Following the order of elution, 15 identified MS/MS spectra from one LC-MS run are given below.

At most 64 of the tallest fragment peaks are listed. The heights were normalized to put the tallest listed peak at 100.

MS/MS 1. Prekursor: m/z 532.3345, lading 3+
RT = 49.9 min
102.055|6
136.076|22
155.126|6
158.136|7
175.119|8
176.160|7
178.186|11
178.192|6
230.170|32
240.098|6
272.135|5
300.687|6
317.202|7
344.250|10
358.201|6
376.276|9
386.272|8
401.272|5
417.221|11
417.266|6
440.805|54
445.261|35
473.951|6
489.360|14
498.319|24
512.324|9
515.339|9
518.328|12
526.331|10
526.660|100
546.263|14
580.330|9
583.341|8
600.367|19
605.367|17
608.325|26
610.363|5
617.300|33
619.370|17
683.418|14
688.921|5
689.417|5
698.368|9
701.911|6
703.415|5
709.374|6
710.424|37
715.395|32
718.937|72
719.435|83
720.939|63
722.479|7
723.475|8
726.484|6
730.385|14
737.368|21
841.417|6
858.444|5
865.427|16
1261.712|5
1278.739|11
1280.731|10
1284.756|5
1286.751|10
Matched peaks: 376.276 -> y1 +K(tmt), 440.805 -> y3++ +FK(tmt), 498.319 -> y4++ +D, 605.367 -> y6++ +VD, 386.272 -> b1 +(tmt)-R, 600.367 -> b3 +VD, 300.687 -> b3++, 715.395 -> b4 +D, 358.201 -> b4++, 610.363 -> b6++ +FK(tmt), 583.341 -> b3-NH3, 698.368 -> b4-NH3, 526.331 -> precursor-H2O+++, 526.660 -> precursor-NH3+++, 230.170 -> intact tag
Candidates: {"(tmt)-RVDDFK(tmt)K(tmt)": 0.85}
Modifications: a TMT 6/10/11-plex tag on the N-terminus, a TMT 6/10/11-plex tag on K6 and a TMT 6/10/11-plex tag on K7; Organism: Homo sapiens; Order not fixed by the main ion series: V2-D3, F5-K6

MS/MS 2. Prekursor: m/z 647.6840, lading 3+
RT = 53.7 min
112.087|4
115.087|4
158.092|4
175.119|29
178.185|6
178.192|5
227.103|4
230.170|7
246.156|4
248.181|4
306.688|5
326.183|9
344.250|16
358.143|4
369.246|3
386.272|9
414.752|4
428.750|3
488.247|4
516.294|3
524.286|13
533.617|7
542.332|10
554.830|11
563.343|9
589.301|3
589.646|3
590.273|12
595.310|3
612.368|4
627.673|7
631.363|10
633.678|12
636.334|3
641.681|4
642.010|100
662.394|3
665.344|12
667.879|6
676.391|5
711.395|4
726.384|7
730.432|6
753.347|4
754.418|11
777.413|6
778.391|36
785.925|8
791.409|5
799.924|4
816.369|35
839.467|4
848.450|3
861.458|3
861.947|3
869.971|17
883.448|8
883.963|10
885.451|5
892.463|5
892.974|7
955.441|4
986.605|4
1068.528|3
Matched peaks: 175.119 -> y1 +R, 246.156 -> y2 +A, 590.273 -> y5 +SC(cam)P, 816.369 -> y7 +PE, 665.344 -> y11++, 778.391 -> y13++ +PE, 386.272 -> b1 +(tmt)-R, 612.368 -> b3 +PE, 306.688 -> b3++, 428.750 -> b5++ +ML, 563.343 -> b7++ +LR, 676.391 -> b9++ +PE, 799.924 -> b11++ +SC(cam), 848.450 -> b12++ +P, 883.963 -> b13++ +A, 158.092 -> y1-NH3, 326.183 -> y3-NH3, 955.441 -> y8-NH3, 1068.528 -> y9-NH3, 726.384 -> b4-NH3, 839.467 -> b5-NH3, 554.830 -> b7-NH3++, 667.879 -> b9-NH3++, 711.395 -> b10-NH3++, 791.409 -> b11-NH3++, 641.681 -> precursor-H2O+++, 642.010 -> precursor-NH3+++, 227.103 -> internal PE, 358.143 -> internal PEM, 112.087 -> R-NH3 immonium, 230.170 -> intact tag
Candidates: {"(tmt)-RPEMLLRPESC(cam)PAR": 0.99}
Modifications: a TMT 6/10/11-plex tag on the N-terminus and carbamidomethylation on C11; Organism: Homo sapiens; Order not fixed by the main ion series: P2-E3, M4-L5, L6-R7, P8-E9, S10-C11

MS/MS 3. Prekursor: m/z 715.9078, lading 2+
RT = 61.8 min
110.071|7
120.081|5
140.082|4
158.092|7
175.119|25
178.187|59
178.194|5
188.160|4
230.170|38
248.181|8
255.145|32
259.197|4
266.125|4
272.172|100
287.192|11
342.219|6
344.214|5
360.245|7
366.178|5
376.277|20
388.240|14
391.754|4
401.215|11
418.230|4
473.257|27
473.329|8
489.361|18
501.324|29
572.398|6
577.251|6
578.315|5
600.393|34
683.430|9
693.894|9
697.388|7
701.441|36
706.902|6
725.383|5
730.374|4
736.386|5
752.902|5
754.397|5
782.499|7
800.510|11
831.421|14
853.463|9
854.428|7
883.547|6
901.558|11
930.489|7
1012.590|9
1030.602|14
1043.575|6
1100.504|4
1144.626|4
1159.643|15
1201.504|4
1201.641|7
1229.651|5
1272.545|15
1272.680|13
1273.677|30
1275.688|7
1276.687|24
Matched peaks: 175.119 -> y1 +R, 272.172 -> y2 +P, 401.215 -> y3 +E, 730.374 -> y6 +VTE, 831.421 -> y7 +T, 930.489 -> y8 +V, 1043.575 -> y9 +L, 1144.626 -> y10 +T, 287.192 -> b1 +(tmt)-G, 388.240 -> b2 +T, 501.324 -> b3 +L, 600.393 -> b4 +V, 701.441 -> b5 +T, 800.510 -> b6 +V, 901.558 -> b7 +T, 1030.602 -> b8 +E, 1159.643 -> b9 +E, 158.092 -> y1-NH3, 255.145 -> y2-NH3, 683.430 -> b5-H2O, 782.499 -> b6-H2O, 883.547 -> b7-H2O, 1012.590 -> b8-H2O, 259.197 -> a1, 360.245 -> a2, 473.329 -> a3, 572.398 -> a4, 706.902 -> precursor-H2O++, 230.170 -> intact tag
Candidates: {"(tmt)-GTLVTVTEEPR": 0.99}
Modifications: a TMT 6/10/11-plex tag on the N-terminus; Organism: Homo sapiens; Order not fixed by the main ion series: none

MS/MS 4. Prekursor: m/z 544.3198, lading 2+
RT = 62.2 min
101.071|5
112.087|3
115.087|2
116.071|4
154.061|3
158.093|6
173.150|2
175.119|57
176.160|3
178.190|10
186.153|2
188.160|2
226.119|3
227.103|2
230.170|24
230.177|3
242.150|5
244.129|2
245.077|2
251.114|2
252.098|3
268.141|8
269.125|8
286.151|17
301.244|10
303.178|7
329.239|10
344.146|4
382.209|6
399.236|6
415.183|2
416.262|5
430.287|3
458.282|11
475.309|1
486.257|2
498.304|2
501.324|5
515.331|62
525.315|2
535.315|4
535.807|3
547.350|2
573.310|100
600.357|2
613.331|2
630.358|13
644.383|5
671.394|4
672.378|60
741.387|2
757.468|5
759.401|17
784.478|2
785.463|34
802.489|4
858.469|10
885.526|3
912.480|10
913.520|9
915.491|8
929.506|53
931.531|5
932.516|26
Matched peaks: 175.119 -> y1 +R, 303.178 -> y2 +Q, 416.262 -> y3 +L, 515.331 -> y4 +V, 630.358 -> y5 +D, 759.401 -> y6 +E, 329.239 -> b1 +(tmt)-V, 458.282 -> b2 +E, 573.310 -> b3 +D, 672.378 -> b4 +V, 785.463 -> b5 +L, 913.520 -> b6 +Q, 158.093 -> y1-NH3, 286.151 -> y2-NH3, 399.236 -> y3-NH3, 498.304 -> y4-NH3, 613.331 -> y5-NH3, 741.387 -> y6-H2O, 301.244 -> a1, 430.287 -> a2, 644.383 -> a4, 757.468 -> a5, 885.526 -> a6, 535.315 -> precursor-H2O++, 535.807 -> precursor-NH3++, 242.150 -> internal LQ, 245.077 -> internal ED, 344.146 -> internal EDV, 101.071 -> Q immonium, 112.087 -> R-NH3 immonium, 230.170 -> intact tag
Candidates: {"(tmt)-VEDVLQR": 0.99}
Modifications: a TMT 6/10/11-plex tag on the N-terminus; Order not fixed by the main ion series: none

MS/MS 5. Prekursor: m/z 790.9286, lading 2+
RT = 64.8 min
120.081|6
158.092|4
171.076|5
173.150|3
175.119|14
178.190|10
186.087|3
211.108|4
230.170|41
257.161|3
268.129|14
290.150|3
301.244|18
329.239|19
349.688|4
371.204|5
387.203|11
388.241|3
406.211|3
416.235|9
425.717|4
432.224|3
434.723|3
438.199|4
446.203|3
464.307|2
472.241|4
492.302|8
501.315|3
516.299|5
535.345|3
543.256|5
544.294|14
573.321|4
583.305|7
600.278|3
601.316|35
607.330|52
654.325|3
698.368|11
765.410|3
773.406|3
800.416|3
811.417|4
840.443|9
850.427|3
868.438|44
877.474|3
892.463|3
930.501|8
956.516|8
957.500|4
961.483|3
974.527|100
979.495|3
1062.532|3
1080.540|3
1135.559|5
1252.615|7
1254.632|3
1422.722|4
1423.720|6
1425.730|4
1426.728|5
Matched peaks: 175.119 -> y1 +R, 501.315 -> y4 +LNV, 877.474 -> y8, 974.527 -> y9 +P, 1252.615 -> y11 +YD, 329.239 -> b1 +(tmt)-V, 492.302 -> b2 +Y, 607.330 -> b3 +D, 892.463 -> b6 +PST, 979.495 -> b7 +S, 1080.540 -> b8 +T, 158.092 -> y1-NH3, 257.161 -> y2-NH3, 371.204 -> y3-NH3, 956.516 -> y9-H2O, 957.500 -> y9-NH3, 773.406 -> b5-H2O, 961.483 -> b7-H2O, 1062.532 -> b8-H2O, 301.244 -> a1, 464.307 -> a2, 230.170 -> intact tag
Candidates: {"(tmt)-VYDPSTSTLNVR": 0.99}
Modifications: a TMT 6/10/11-plex tag on the N-terminus; Organism: Homo sapiens; Order not fixed by the main ion series: S5-T6, L9-V11

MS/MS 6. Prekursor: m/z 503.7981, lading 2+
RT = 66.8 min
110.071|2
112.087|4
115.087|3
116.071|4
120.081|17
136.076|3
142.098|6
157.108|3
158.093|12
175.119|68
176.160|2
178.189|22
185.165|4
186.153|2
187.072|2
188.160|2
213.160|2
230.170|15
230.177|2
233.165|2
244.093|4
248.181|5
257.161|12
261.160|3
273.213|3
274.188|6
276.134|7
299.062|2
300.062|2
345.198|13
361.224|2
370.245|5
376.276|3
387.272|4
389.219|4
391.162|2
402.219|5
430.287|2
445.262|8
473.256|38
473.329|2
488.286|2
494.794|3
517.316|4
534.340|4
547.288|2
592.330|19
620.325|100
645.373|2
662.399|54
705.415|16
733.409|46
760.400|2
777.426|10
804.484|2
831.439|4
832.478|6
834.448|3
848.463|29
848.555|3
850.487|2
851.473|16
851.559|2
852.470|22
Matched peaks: 175.119 -> y1 +R, 274.188 -> y2 +V, 387.272 -> y3 +L, 534.340 -> y4 +F, 662.399 -> y6 +GA, 345.198 -> b1 +(tmt)-D, 402.219 -> b2 +G, 473.256 -> b3 +A, 620.325 -> b4 +F, 733.409 -> b5 +L, 832.478 -> b6 +V, 157.108 -> y1-H2O, 158.093 -> y1-NH3, 257.161 -> y2-NH3, 370.245 -> y3-NH3, 517.316 -> y4-NH3, 645.373 -> y6-NH3, 445.262 -> a3, 592.330 -> a4, 705.415 -> a5, 804.484 -> a6, 494.794 -> precursor-H2O++, 185.165 -> internal LV-CO, 213.160 -> internal LV, 233.165 -> internal FL-CO, 261.160 -> internal FL, 276.134 -> internal GAF, 389.219 -> internal GAFL, 112.087 -> R-NH3 immonium, 120.081 -> F immonium, 230.170 -> intact tag
Candidates: {"(tmt)-DGAFLVR": 0.99}
Modifications: a TMT 6/10/11-plex tag on the N-terminus; Organism: Homo sapiens; Order not fixed by the main ion series: none

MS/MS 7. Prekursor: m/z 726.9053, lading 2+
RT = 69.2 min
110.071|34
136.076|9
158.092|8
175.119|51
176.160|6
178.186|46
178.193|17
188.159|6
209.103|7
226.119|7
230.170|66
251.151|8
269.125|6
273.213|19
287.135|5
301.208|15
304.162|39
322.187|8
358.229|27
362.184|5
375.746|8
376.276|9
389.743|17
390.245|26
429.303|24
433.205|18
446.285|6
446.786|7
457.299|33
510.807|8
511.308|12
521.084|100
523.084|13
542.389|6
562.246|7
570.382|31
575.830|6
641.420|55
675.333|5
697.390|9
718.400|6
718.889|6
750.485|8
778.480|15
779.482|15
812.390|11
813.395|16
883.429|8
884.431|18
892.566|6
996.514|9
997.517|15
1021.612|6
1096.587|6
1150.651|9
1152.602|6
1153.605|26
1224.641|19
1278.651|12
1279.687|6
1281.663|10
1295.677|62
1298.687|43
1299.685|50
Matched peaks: 175.119 -> y1 +R, 304.162 -> y2 +E, 433.205 -> y3 +E, 562.246 -> y4 +E, 675.333 -> y5 +L, 812.390 -> y6 +H, 883.429 -> y7 +A, 996.514 -> y8 +L, 1152.602 -> y10 +GV, 301.208 -> b1 +(tmt)-A, 358.229 -> b2 +G, 457.299 -> b3 +V, 570.382 -> b4 +L, 641.420 -> b5 +A, 778.480 -> b6 +H, 389.743 -> b6++, 446.285 -> b7++ +L, 510.807 -> b8++ +E, 158.092 -> y1-NH3, 287.135 -> y2-NH3, 273.213 -> a1, 429.303 -> a3, 542.389 -> a4, 750.485 -> a6, 322.187 -> internal LAH, 110.071 -> H immonium, 230.170 -> intact tag
Candidates: {"(tmt)-AGVLAHLEEER": 0.99}
Modifications: a TMT 6/10/11-plex tag on the N-terminus; Order not fixed by the main ion series: none

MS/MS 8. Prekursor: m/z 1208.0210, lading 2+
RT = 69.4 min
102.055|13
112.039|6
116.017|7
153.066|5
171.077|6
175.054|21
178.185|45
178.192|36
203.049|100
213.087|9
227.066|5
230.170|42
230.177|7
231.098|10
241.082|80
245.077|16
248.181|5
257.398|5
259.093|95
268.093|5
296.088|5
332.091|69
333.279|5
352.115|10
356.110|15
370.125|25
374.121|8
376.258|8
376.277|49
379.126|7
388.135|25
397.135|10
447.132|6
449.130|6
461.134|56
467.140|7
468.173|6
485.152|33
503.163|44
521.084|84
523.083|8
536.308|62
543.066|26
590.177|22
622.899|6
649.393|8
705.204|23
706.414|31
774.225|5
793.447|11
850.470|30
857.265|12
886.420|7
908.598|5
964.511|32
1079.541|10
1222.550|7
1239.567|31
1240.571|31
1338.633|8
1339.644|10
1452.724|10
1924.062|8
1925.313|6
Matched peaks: 376.277 -> y1 +K(tmt), 536.308 -> y2 +C(cam), 649.393 -> y3 +L, 706.414 -> y4 +G, 793.447 -> y5 +S, 850.470 -> y6 +G, 964.511 -> y7 +N, 1079.541 -> y8 +D, 1239.567 -> y9 +C(cam), 1338.633 -> y10 +V, 203.049 -> b1 +(ac)-C(cam), 332.091 -> b2 +E, 461.134 -> b3 +E, 590.177 -> b4 +E, 705.204 -> b5 +D, 1222.550 -> y9-NH3, 774.225 -> b6-H2O, 175.054 -> a1, 227.066 -> internal ED-H2O, 231.098 -> internal EE-CO, 241.082 -> internal EE-H2O, 245.077 -> internal ED, 259.093 -> internal EE, 356.110 -> internal EED-H2O, 370.125 -> internal EEE-H2O, 374.121 -> internal EED, 388.135 -> internal EEE, 447.132 -> internal C(cam)DNG, 503.163 -> internal EEED, 102.055 -> E immonium, 230.170 -> intact tag, 1240.571 -> y9 isotope, 1339.644 -> y10 isotope
Candidates: {"(ac)-C(cam)EEEDSTALVC(cam)DNGSGLC(cam)K(tmt)": 0.99}
Modifications: acetylation on the N-terminus, carbamidomethylation on C1, carbamidomethylation on C11, carbamidomethylation on C18 and a TMT 6/10/11-plex tag on K19; Organism: Homo sapiens; Order not fixed by the main ion series: S6-L9

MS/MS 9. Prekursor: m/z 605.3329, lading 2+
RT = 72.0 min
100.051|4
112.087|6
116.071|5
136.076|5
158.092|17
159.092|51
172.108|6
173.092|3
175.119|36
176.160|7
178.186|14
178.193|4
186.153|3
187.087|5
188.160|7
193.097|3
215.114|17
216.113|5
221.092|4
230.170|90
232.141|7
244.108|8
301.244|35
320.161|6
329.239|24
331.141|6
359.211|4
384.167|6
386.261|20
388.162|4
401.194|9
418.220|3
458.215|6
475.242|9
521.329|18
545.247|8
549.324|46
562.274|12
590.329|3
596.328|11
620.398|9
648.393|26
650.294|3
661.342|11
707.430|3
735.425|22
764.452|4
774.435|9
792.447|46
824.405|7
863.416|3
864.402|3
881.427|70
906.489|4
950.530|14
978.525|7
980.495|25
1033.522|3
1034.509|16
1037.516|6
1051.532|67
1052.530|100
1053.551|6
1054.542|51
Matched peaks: 175.119 -> y1 +R, 232.141 -> y2 +G, 418.220 -> y3 +W, 475.242 -> y4 +G, 562.274 -> y5 +S, 661.342 -> y6 +V, 824.405 -> y7 +Y, 881.427 -> y8 +G, 329.239 -> b1 +(tmt)-V, 386.261 -> b2 +G, 549.324 -> b3 +Y, 648.393 -> b4 +V, 735.425 -> b5 +S, 792.447 -> b6 +G, 978.525 -> b7 +W, 158.092 -> y1-NH3, 215.114 -> y2-NH3, 401.194 -> y3-NH3, 458.215 -> y4-NH3, 545.247 -> y5-NH3, 863.416 -> y8-H2O, 864.402 -> y8-NH3, 774.435 -> b6-H2O, 301.244 -> a1, 521.329 -> a3, 620.398 -> a4, 707.430 -> a5, 764.452 -> a6, 950.530 -> a7, 596.328 -> precursor-H2O++, 193.097 -> internal GY-CO, 216.113 -> internal GW-CO, 221.092 -> internal GY, 244.108 -> internal GW, 320.161 -> internal GYV, 331.141 -> internal SGW, 388.162 -> internal SGWG, 112.087 -> R-NH3 immonium, 136.076 -> Y immonium, 159.092 -> W immonium, 230.170 -> intact tag
Candidates: {"(tmt)-VGYVSGWGR": 0.99}
Modifications: a TMT 6/10/11-plex tag on the N-terminus; Organism: Homo sapiens; Order not fixed by the main ion series: none

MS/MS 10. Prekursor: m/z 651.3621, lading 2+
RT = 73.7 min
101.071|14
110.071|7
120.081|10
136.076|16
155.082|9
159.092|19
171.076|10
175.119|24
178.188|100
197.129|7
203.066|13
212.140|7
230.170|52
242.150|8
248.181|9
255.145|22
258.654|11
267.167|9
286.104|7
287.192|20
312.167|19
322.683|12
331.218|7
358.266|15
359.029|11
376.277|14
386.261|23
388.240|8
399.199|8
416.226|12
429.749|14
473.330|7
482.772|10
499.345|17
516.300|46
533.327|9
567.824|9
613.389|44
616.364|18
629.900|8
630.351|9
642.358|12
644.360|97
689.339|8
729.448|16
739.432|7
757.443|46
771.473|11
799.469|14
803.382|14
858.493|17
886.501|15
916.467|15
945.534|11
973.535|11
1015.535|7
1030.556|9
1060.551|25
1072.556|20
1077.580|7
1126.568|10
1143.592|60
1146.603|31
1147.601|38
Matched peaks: 175.119 -> y1 +R, 416.226 -> y4 +SGP, 689.339 -> y6 +WS, 803.382 -> y7 +N, 916.467 -> y8 +L, 1015.535 -> y9 +V, 287.192 -> b1 +(tmt)-G, 386.261 -> b2 +V, 499.345 -> b3 +L, 613.389 -> b4 +N, 799.469 -> b5 +W, 886.501 -> b6 +S, 973.535 -> b7 +S, 1030.556 -> b8 +G, 255.145 -> y2-NH3, 312.167 -> y3-NH3, 399.199 -> y4-NH3, 358.266 -> a2, 771.473 -> a5, 945.534 -> a7, 642.358 -> precursor-H2O++, 159.092 -> W immonium, 230.170 -> intact tag
Candidates: {"(tmt)-GVLNWSSGPR": 0.99}
Modifications: a TMT 6/10/11-plex tag on the N-terminus; Organism: Homo sapiens; Order not fixed by the main ion series: none

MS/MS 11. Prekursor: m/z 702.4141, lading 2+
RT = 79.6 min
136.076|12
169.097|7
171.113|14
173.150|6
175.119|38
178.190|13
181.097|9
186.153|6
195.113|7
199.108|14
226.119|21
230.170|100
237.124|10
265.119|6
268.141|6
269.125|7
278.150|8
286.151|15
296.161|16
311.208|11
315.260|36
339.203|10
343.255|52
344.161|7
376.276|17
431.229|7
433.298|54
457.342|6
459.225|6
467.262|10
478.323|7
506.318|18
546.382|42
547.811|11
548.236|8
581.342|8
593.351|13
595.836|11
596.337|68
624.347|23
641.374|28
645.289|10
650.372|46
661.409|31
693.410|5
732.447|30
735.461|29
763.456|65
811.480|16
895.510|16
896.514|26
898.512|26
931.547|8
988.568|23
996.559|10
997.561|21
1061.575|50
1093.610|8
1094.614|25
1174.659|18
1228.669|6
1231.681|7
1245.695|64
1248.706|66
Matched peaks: 175.119 -> y1 +R, 641.374 -> y6, 811.480 -> y8 +GL, 898.512 -> y9 +S, 1061.575 -> y10 +Y, 343.255 -> b1 +(tmt)-L, 506.318 -> b2 +Y, 593.351 -> b3 +S, 650.372 -> b4 +G, 763.456 -> b5 +L, 931.547 -> b7 +PA, 988.568 -> b8 +G, 286.151 -> y2-NH3, 624.347 -> y6-NH3, 315.260 -> a1, 478.323 -> a2, 735.461 -> a5, 693.410 -> precursor-H2O++, 226.119 -> internal PAG, 339.203 -> internal GLPA, 467.262 -> internal PAGLQ, 136.076 -> Y immonium, 230.170 -> intact tag
Candidates: {"(tmt)-LYSGLPAGLQR": 0.99}
Modifications: a TMT 6/10/11-plex tag on the N-terminus; Organism: Homo sapiens; Order not fixed by the main ion series: P6-A7, L9-Q10

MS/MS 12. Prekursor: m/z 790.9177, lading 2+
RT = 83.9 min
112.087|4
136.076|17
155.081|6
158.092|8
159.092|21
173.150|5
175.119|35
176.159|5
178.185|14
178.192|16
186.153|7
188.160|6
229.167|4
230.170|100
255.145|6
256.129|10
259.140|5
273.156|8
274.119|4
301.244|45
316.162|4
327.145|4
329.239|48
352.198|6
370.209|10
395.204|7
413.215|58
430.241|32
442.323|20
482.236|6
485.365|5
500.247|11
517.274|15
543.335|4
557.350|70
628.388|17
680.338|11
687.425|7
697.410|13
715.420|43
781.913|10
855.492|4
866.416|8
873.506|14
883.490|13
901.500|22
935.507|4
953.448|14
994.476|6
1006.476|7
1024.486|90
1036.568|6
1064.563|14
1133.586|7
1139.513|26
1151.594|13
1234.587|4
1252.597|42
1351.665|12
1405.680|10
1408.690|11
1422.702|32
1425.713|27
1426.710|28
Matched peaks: 175.119 -> y1 +R, 430.241 -> y4 +PGT, 517.274 -> y5 +S, 680.338 -> y6 +Y, 866.416 -> y7 +W, 953.448 -> y8 +S, 1024.486 -> y9 +A, 1139.513 -> y10 +D, 1252.597 -> y11 +L, 329.239 -> b1 +(tmt)-V, 442.323 -> b2 +L, 557.350 -> b3 +D, 628.388 -> b4 +A, 715.420 -> b5 +S, 901.500 -> b6 +W, 1064.563 -> b7 +Y, 1151.594 -> b8 +S, 158.092 -> y1-NH3, 259.140 -> y2-NH3, 316.162 -> y3-NH3, 413.215 -> y4-NH3, 500.247 -> y5-NH3, 1006.476 -> y9-H2O, 1234.587 -> y11-H2O, 697.410 -> b5-H2O, 883.490 -> b6-H2O, 1133.586 -> b8-H2O, 301.244 -> a1, 687.425 -> a5, 873.506 -> a6, 1036.568 -> a7, 781.913 -> precursor-H2O++, 155.081 -> internal PG, 256.129 -> internal PGT, 274.119 -> internal SW, 112.087 -> R-NH3 immonium, 136.076 -> Y immonium, 159.092 -> W immonium, 230.170 -> intact tag
Candidates: {"(tmt)-VLDASWYSPGTR": 0.99}
Modifications: a TMT 6/10/11-plex tag on the N-terminus; Organism: Homo sapiens; Order not fixed by the main ion series: P9-T11

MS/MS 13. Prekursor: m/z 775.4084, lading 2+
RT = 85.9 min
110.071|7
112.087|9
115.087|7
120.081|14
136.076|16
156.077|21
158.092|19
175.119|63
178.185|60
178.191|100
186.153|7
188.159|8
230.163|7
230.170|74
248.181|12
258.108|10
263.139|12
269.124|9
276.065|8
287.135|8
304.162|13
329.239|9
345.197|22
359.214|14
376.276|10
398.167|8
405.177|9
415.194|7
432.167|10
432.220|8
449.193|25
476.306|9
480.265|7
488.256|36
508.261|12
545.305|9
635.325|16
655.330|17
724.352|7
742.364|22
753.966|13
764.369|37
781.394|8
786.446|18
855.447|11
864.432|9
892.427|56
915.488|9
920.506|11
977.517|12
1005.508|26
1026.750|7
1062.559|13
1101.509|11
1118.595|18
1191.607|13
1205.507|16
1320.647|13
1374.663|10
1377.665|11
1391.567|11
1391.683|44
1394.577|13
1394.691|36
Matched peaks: 175.119 -> y1 +R, 304.162 -> y2 +E, 432.220 -> y3 +Q, 545.305 -> y4 +L, 786.446 -> y6 +QI, 915.488 -> y7 +E, 1062.559 -> y8 +F, 1191.607 -> y9 +E, 359.214 -> b1 +(tmt)-E, 488.256 -> b2 +E, 635.325 -> b3 +F, 764.369 -> b4 +E, 892.427 -> b5 +Q, 1005.508 -> b6 +I, 1118.595 -> b7 +L, 158.092 -> y1-NH3, 287.135 -> y2-NH3, 415.194 -> y3-NH3, 864.432 -> a5, 977.517 -> a6, 405.177 -> internal FEQ, 112.087 -> R-NH3 immonium, 120.081 -> F immonium, 230.170 -> intact tag
Candidates: {"(tmt)-EEFEQILQER": 0.99}
Modifications: a TMT 6/10/11-plex tag on the N-terminus; Organism: Homo sapiens; Order not fixed by the main ion series: none

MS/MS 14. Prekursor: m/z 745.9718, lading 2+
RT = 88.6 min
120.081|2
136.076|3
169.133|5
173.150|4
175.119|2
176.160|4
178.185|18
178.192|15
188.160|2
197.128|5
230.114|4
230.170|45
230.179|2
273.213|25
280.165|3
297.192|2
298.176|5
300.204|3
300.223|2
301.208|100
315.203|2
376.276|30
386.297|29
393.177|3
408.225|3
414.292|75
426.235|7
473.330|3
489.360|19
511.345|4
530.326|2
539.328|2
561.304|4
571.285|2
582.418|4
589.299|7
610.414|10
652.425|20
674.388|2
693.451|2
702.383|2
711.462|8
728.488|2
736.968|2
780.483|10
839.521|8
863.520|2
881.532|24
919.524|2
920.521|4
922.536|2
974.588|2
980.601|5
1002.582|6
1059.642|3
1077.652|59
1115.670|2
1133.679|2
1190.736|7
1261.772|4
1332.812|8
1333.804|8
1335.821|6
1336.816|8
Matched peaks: 376.276 -> y1 +K(tmt), 489.360 -> y2 +L, 652.425 -> y3 +Y, 780.483 -> y4 +Q, 881.532 -> y5 +T, 980.601 -> y6 +V, 1077.652 -> y7 +P, 539.328 -> y7++, 1190.736 -> y8 +I, 301.208 -> b1 +(tmt)-A, 414.292 -> b2 +I, 511.345 -> b3 +P, 610.414 -> b4 +V, 711.462 -> b5 +T, 839.521 -> b6 +Q, 1002.582 -> b7 +Y, 1115.670 -> b8 +L, 863.520 -> y5-H2O, 1059.642 -> y7-H2O, 530.326 -> y7-H2O++, 693.451 -> b5-H2O, 273.213 -> a1, 386.297 -> a2, 582.418 -> a4, 974.588 -> a7, 736.968 -> precursor-H2O++, 169.133 -> internal PV-CO, 197.128 -> internal PV, 230.114 -> internal TQ, 280.165 -> internal PVT-H2O, 298.176 -> internal PVT, 393.177 -> internal TQY, 426.235 -> internal PVTQ, 589.299 -> internal PVTQY, 702.383 -> internal PVTQYL, 136.076 -> Y immonium, 230.170 -> intact tag
Candidates: {"(tmt)-AIPVTQYLK(tmt)": 0.99}
Modifications: a TMT 6/10/11-plex tag on the N-terminus and a TMT 6/10/11-plex tag on K9; Organism: Homo sapiens; Order not fixed by the main ion series: none

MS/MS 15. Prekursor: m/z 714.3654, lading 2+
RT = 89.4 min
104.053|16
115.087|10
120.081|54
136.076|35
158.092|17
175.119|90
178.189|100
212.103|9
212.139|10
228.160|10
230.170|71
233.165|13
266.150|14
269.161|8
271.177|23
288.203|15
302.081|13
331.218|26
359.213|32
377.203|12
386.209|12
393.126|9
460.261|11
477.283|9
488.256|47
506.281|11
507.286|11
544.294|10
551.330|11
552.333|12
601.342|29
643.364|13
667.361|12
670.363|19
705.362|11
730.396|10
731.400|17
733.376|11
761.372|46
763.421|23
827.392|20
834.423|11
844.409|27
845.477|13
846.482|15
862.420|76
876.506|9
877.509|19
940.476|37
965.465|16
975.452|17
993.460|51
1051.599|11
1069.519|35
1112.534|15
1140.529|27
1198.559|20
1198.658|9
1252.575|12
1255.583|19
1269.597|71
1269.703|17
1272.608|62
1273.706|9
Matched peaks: 175.119 -> y1 +R, 288.203 -> y2 +I, 667.361 -> y5 +TMF, 827.392 -> y6 +C(cam), 940.476 -> y7 +L, 1069.519 -> y8 +E, 359.213 -> b1 +(tmt)-E, 488.256 -> b2 +E, 601.342 -> b3 +L, 761.372 -> b4 +C(cam), 862.420 -> b5 +T, 993.460 -> b6 +M, 1140.529 -> b7 +F, 158.092 -> y1-NH3, 271.177 -> y2-NH3, 844.409 -> b5-H2O, 975.452 -> b6-H2O, 331.218 -> a1, 460.261 -> a2, 733.376 -> a4, 834.423 -> a5, 965.465 -> a6, 1112.534 -> a7, 705.362 -> precursor-H2O++, 393.126 -> internal C(cam)TM, 104.053 -> M immonium, 120.081 -> F immonium, 230.170 -> intact tag
Candidates: {"(tmt)-EELC(cam)TMFIR": 0.99}
Modifications: a TMT 6/10/11-plex tag on the N-terminus and carbamidomethylation on C4; Organism: Homo sapiens; Order not fixed by the main ion series: none

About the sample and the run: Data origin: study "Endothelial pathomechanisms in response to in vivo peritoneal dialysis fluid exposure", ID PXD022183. Organism of origin: Homo sapiens. The study examines how exposure to conventional glucose-based peritoneal dialysis fluid changes the proteome of peritoneal vascular endothelium. Omental arterioles were micro-dissected from biopsies of children on peritoneal dialysis and of age-matched controls with normal renal function, then compared by TMT multiplexed proteomics; a parallel in vitro endothelial cell model tested dialysis fluid with and without alanyl-glutamine. The protease here was trypsin. The instrument was Q Exactive, and the fragmentation method was HCD.